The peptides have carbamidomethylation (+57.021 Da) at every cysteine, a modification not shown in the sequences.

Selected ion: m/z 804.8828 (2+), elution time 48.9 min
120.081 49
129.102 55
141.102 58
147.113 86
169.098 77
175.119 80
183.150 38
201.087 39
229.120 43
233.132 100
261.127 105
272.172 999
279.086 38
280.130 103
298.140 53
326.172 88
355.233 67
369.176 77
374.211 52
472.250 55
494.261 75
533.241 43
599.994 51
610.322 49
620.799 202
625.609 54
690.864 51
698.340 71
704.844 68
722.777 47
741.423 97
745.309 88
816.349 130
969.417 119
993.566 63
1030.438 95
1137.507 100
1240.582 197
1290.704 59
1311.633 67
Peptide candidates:
1. EAPAPLDVAGGEDDPR (confidence 99%)
Formula: C67H105N19O27 | Calculated mass: 1607.7427 Da | Cleavages seen: 8 of 15 | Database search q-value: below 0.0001 | Organism: Mus musculus | Residues whose order the peaks leave open: E1-A2, P5-L6, D7-V8, G10-D14
Peaks accounted for:
ion	m/z
y_2	272.172
y_12(2+)	620.799
y_12	1240.582
y_8	816.349
b_3-H2O	280.130
y_10	1030.438
int. PLD	326.172
y_7	745.309
y_1	175.119
b_4	369.176
int. AP	169.098
int. PAPLD	494.261
y_14(2+)	704.844
y_13	1311.633
int. AP-CO	141.102
b_3	298.140
int. LD	229.120
b_2	201.087

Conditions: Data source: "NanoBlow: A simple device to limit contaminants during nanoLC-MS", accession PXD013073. The sample analysed here came from Mus musculus. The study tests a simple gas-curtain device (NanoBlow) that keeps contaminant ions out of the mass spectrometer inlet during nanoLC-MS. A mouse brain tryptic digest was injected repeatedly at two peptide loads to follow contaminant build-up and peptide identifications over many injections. Recorded for this sample: material: brain tryptic digest; dose: 100 ng peptide injected. Digested with trypsin. Recorded with HCD fragmentation (instrument: Q Exactive).